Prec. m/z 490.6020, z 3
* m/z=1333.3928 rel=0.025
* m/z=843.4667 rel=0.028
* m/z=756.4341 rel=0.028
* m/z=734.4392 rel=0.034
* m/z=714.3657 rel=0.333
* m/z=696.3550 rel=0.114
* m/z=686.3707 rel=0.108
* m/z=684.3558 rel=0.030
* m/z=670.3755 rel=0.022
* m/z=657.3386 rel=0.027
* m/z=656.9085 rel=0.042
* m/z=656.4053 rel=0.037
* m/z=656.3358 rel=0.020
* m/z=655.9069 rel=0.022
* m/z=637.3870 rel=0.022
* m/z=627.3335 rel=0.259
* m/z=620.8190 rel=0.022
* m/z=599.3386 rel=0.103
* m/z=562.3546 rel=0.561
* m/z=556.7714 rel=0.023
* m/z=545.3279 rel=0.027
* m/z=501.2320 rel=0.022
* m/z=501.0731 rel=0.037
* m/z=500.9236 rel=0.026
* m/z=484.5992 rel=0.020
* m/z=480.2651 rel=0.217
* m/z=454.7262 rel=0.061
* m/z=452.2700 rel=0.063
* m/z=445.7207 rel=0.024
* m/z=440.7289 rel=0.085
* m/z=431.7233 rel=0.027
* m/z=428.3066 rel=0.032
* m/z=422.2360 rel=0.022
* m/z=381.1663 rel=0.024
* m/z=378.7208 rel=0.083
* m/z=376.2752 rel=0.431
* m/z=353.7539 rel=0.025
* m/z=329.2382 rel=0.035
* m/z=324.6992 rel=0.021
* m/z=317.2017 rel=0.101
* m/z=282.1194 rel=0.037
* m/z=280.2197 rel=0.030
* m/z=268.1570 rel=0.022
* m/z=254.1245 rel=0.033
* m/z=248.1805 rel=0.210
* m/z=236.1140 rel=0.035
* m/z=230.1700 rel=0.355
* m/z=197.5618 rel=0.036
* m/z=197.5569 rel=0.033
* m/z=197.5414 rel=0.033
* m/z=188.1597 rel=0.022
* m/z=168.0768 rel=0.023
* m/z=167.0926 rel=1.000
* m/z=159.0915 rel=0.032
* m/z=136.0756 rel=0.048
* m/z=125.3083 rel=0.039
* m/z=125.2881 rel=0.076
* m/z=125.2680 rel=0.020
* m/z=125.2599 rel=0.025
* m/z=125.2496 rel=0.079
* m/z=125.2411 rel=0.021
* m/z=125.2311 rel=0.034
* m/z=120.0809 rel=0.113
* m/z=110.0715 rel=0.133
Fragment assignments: y1 (376.2752), y2 (562.3546), y3 (756.4341), y3^2 (378.7208), y4 (843.4667), y4^2 (422.2360), b1 (317.2017), b2 (480.2651), b3 (627.3335), b4 (714.3657), b5^2 (454.7262), y2-17 (545.3279), b4-18 (696.3550), b5-18^2 (445.7207), a2 (452.2700), a3 (599.3386), a4 (686.3707), p-18^3 (484.5992), SH[+57.0215]-28 internal (254.1245), SH[+57.0215] internal (282.1194), H[+57.0215]W internal (381.1663), immonium H (110.0715), immonium F (120.0809), immonium Y (136.0756), immonium W (159.0915), tag ion (230.1700)
Interpretation: [+229.1629]-SYFSH[+57.0215]WK[+229.1629]
Confidence: highly likely, 90%
PTMs: a TMT 6/10/11-plex tag on the N-terminus, carbamidomethylation on H5 and a TMT 6/10/11-plex tag on K7
Explained intensity: 59%
Bonds covered: 6 of 6
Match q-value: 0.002
Measured neutral mass: 1468.784 Da
Stretches of unproven order: none

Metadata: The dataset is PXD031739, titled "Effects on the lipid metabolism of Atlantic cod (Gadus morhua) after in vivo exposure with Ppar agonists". Organism: Gadus morhua. Experimental condition: material: liver. Proteolysis: trypsin. Fragmentation: HCD; instrument: Q Exactive.